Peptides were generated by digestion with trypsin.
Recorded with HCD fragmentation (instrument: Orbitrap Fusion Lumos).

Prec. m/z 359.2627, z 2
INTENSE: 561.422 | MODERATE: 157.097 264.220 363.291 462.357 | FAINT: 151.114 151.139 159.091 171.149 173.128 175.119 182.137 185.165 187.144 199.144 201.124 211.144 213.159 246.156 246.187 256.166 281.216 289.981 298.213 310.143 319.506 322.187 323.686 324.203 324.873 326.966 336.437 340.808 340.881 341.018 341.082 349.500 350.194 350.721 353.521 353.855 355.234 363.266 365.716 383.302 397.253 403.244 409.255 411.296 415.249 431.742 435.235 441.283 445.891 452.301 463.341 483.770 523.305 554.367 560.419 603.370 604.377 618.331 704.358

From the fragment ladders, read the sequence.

Precursor m/z 359.2627, charge 2+, neutral mass 716.511 Da.

y ladder, read from the C-terminal end, beginning with water plus a proton (19.018):
y1 151.139: +132.121 = K(+4.03)
y2 264.220: +113.081 = L/I
y3 363.291: +99.071 = V
y4 462.357: +99.066 = V
y5 561.422: +99.065 = V
Difference between MH+ and the last y ion: 156.10 = a gap that could be R, or G + V

b series, read from the N-terminus, starting from a proton (1.007):
b? 157.097: +156.090 = a gap that could be R, or G + V
b? 256.166: +99.069 = V
b? 355.234: +99.068 = V
What is left from the last b ion to MH+ less water: 344.27 = a gap that this step does not resolve

That gives (156.090 Da)VVVLK(+4); these steps do not settle the rest. L = Leu or Ile.

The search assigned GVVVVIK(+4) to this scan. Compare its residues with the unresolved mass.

GV accounts for the 156.090 gap (calc. 156.090).
Its calculated mass is 716.510 Da, and the precursor gives 716.511.

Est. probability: 95%
Ions assigned: 561.42 (y5) | 462.36 (y4) | 157.10 (b2) | 264.22 (y2) | 363.29 (y3) | 199.14 (int(VV)) | 281.22 (y5²⁺) | 256.17 (b3) | 298.21 (int(VVV)) | 171.15 (int(VV-CO)) | 185.17 (int(VI-CO)) | 151.14 (y1) | 411.30 (int(VVVI)) | 355.23 (b4) | 213.16 (int(VI))